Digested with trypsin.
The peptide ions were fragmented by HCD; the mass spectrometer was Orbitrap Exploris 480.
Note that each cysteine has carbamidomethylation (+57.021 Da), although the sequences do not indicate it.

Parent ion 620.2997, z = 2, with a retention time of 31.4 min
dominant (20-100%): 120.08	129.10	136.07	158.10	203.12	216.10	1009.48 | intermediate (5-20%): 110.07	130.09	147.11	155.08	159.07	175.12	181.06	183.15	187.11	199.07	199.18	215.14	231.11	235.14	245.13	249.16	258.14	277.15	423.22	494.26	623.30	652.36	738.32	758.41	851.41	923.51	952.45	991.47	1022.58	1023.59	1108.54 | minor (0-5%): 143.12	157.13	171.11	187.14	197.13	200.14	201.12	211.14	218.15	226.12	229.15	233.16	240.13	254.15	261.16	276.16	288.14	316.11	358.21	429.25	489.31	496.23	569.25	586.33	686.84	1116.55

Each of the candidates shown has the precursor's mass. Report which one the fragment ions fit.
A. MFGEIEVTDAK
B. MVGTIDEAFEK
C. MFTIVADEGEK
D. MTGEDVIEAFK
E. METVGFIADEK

B
Ion types: b and y; matched: 3 for A, 12 for B, 3 for C, 3 for D and 3 for E.

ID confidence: 0.99
Peak labels: 120.08 -> imm F, 129.10 -> y1-H2O, 130.09 -> y1-NH3, 147.11 -> y1, 159.07 -> int(GT), 187.14 -> int(TI-CO), 197.13 -> int(TI-H2O), 203.12 -> a2, 215.14 -> int(TI), 231.11 -> b2, 258.14 -> y2-H2O, 276.16 -> y2, 288.14 -> b3, 316.11 -> int(DEA), 423.22 -> y3, 494.26 -> y4, 496.23 -> y9-H2O 2+, 623.30 -> y5, 738.32 -> y6, 851.41 -> y7, 952.45 -> y8, 991.47 -> y9-H2O, 1009.48 -> y9, 1108.54 -> y10